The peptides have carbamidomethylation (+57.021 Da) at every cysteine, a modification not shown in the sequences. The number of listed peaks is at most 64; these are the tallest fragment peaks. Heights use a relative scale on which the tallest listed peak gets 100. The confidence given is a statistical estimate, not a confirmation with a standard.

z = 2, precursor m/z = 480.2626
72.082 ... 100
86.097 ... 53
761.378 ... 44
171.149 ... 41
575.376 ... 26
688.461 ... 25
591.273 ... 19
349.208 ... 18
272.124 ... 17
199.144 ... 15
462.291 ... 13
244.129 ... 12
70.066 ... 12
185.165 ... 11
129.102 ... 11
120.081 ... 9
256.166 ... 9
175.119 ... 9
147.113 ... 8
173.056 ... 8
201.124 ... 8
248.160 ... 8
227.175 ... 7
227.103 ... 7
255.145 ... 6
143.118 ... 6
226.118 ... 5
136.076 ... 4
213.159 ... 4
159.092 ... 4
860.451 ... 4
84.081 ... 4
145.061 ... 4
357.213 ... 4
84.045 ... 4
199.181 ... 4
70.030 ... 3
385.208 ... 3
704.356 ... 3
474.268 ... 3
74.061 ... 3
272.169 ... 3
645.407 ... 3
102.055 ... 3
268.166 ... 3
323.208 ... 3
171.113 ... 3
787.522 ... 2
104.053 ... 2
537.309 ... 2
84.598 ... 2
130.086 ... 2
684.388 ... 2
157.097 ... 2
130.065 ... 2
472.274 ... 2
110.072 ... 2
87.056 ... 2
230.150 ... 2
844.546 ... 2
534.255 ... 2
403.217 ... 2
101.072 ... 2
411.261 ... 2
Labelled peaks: y1 +R at 175.119; y2 +P at 272.169; y3 +M at 403.217; y4 +M at 534.255; y5 +G at 591.273; y6 +L at 704.356; y7 +G at 761.378; y8 +V at 860.451; b2 +VV at 199.144; b3 +G at 256.166; y2-17 at 255.145; a2 at 171.149; internal-VG-28 at 129.102; internal-GL-28 at 143.118; internal-VG at 157.097; internal-GL at 171.113; imm P at 70.066; imm V at 72.082; imm L/I at 86.097; imm M at 104.053
Peptide: VVGLGMMPR
Posterior probability: 0.99
Mods: none; Chemical formula: C41H74N12O10S2; Explained intensity: 56%

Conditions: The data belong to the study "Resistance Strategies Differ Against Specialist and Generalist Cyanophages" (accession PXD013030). Experimental condition: organism: Synechococcus; treatment: cyanophage infection. The digestion used trypsin. Note that the data were acquired on Q Exactive with HCD fragmentation.